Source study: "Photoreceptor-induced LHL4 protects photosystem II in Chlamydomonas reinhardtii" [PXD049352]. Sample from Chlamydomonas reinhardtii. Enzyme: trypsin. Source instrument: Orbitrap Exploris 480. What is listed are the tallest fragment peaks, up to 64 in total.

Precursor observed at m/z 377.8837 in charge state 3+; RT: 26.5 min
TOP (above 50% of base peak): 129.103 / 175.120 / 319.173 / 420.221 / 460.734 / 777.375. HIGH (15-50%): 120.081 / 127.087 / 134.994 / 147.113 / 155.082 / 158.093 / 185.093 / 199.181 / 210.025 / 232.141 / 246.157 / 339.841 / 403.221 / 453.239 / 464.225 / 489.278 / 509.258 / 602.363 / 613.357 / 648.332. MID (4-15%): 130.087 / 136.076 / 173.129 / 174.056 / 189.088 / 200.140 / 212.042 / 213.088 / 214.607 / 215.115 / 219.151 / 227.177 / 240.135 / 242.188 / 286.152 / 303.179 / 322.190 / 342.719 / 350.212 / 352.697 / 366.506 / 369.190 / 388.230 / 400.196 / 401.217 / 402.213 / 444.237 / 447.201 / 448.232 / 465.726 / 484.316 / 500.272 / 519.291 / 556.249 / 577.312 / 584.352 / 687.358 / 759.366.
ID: LLKEEVTSGR
ID confidence: firm
Mods: none; Chemical formula: C48H86N14O17; Calculated monoisotopic mass: 1130.6295 Da; Backbone bonds with an ion: 8 of 9; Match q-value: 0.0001; Species: Chlamydomonas reinhardtii; Neutral mass: 1130.629 Da; Residues whose order the peaks leave open: none
Fragment annotation: 158.093 y1-NH3 | 175.120 y1 | 199.181 a2 | 215.115 y2-NH3 | 227.177 b2 | 232.141 y2 | 319.173 y3 | 402.213 y4-H2O | 420.221 y4 | 444.237 y8-H2O^2+ | 453.239 y8^2+ | 484.316 b4 | 500.272 int. LKEE | 519.291 y5 | 613.357 b5 | 648.332 y6 | 759.366 y7-H2O | 777.375 y7